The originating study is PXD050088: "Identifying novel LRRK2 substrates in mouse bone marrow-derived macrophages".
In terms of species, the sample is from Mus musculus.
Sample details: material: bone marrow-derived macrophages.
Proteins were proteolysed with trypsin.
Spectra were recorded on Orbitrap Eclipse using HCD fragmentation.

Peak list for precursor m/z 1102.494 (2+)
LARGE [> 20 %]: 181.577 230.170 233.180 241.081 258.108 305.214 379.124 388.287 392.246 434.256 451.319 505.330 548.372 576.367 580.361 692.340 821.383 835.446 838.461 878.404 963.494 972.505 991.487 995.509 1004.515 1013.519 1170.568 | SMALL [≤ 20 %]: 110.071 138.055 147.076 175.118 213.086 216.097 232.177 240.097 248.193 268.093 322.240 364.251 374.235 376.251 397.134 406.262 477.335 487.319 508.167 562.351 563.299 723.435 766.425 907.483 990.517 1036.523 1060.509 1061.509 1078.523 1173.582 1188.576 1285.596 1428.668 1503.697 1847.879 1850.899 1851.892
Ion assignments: 110.07 (immonium H) | 305.21 (cleaved tag) | 364.25 (a1) | 392.25 (b1) | 451.32 (y1) | 477.34 (a2) | 487.32 (b2-H2O) | 505.33 (b2) | 548.37 (a3) | 562.35 (y2-H2O) | 576.37 (b3) | 580.36 (y2) | 723.44 (b4) | 766.43 (y4) | 835.45 (y5-H3PO4) | 838.46 (b5) | 907.48 (b6-H3PO4) | 972.51 (y6-H3PO4) | 1036.52 (b7-H3PO4) | 1173.58 (b8-H3PO4)
Hits:
#1 [TMTpro]-SLAFDS[Phospho]EHS[Phospho]ADEK[TMTpro] (0.99)
Modifications: a TMTpro tag on the N-terminus, phosphorylation on S6, phosphorylation on S9 and a TMTpro tag on K13 | Elemental formula: C76[13C]14H142N18[15N]4O37P2 | Calculated monoisotopic mass: 2202.9733 Da | Intensity explained: 35% | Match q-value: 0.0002 | Source protein: Histone-lysine N-methyltransferase, H3 lysine-36 specific (Nsd1, O88491) | Protein positions: 375-387 | Precursor neutral mass: 2202.973 Da | Stretches of unproven order: S6-S9, A10-D11